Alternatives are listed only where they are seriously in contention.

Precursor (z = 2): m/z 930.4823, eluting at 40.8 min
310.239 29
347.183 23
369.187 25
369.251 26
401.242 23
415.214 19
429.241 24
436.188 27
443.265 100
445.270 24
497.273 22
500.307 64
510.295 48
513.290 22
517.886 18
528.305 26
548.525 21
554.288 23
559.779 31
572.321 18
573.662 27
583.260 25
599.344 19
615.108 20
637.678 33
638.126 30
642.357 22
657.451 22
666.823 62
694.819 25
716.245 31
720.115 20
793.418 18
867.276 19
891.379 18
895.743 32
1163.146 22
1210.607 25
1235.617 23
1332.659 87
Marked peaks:
443.265: y4
642.357: y6 +AQ
1235.617: y11
1332.659: y12 +P
666.823: y12^2
415.214: b4
528.305: b5 +L
554.288: y5-17
510.295: b5-18
793.418: b8-18
500.307: a5
Likeliest peptide: VTVDLPEGFIM[+15.9949]AQPQAK
Estimated confidence: probable, 90%
Molecular formula: C83H134N20O26S; Calculated mass: 1858.9499 Da; Error: +0.1 ppm; Explained intensity: 41%; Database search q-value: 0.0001; From protein: YncI copper-binding domain-containing protein (BruAb1_0054, Q57FW2); Taxon: Brucella abortus

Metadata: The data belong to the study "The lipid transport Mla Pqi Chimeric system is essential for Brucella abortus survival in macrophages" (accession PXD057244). Source species: Brucella abortus. The study characterises Mpc, a lipid transport complex with homology to the Mla and Pqi systems, in Brucella abortus, looking at its roles in envelope stress tolerance, macrophage survival and outer membrane vesicle lipid composition. This proteomics dataset is a Strep-tag pull-down of MpcA from a strain carrying chromosomal MpcA-StrepTag, used to identify its interaction partners. Sample conditions: material: cell lysate; extract: Strep-tag affinity pull-down of MpcA (MagStrep XT beads). Digestion enzyme: trypsin. The peptides were measured on timsTOF Pro.